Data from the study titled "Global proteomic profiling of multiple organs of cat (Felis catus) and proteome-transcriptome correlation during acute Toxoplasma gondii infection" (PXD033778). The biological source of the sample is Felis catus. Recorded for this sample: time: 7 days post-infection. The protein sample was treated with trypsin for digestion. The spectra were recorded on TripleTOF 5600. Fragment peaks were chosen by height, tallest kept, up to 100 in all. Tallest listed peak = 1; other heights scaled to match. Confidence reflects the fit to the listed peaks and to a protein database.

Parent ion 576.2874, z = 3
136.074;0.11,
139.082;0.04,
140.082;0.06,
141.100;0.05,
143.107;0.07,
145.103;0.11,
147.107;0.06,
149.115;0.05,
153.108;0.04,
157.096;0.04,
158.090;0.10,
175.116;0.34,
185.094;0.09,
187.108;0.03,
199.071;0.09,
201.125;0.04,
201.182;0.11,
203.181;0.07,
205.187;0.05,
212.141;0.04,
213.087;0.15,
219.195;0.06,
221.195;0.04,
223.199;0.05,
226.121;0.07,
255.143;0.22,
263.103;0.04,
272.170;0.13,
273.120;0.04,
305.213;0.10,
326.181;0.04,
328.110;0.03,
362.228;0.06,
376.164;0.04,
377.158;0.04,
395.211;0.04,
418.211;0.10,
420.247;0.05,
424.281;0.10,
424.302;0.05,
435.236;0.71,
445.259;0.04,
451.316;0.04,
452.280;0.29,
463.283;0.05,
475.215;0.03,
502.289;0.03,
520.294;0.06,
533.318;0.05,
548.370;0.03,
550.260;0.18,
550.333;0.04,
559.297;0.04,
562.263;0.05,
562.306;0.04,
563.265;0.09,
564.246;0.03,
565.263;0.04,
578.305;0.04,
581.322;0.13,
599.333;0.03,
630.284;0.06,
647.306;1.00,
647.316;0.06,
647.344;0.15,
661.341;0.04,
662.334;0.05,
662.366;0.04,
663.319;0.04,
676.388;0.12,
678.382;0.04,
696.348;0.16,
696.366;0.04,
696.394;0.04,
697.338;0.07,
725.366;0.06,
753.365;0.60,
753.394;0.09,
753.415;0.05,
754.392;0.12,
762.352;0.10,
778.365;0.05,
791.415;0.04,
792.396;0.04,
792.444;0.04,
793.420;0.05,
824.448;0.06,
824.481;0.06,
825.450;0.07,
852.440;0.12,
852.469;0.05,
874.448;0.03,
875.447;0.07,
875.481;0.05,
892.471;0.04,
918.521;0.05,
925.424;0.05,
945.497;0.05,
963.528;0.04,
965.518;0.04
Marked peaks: 136.074: imm. Y, 158.090: y1-NH3, 175.116: y1, 255.143: y2-NH3, 272.170: y2, 305.213: cleaved tag, 328.110: DPD internal, 418.211: y3-NH3, 424.281: a1, 435.236: y3, 452.280: b1, 550.260: y4, 565.263: y10-NH3++, 581.322: b2, 630.284: y5-NH3, 647.316: y5, 696.348: b3, 753.365: b4, 762.352: y6, 824.448: a5, 852.440: b5, 965.518: b6
Best hit: (+304.21)-FEDGVLDPDYPR
Posterior probability: 99%
Competing matches: -
Mods: an iTRAQ 8-plex tag on the N-terminus | Formula: C71[13C]7H115N18[15N]O25 | Theoretical neutral mass: 1725.8517 Da | Mass error: -6.5 ppm | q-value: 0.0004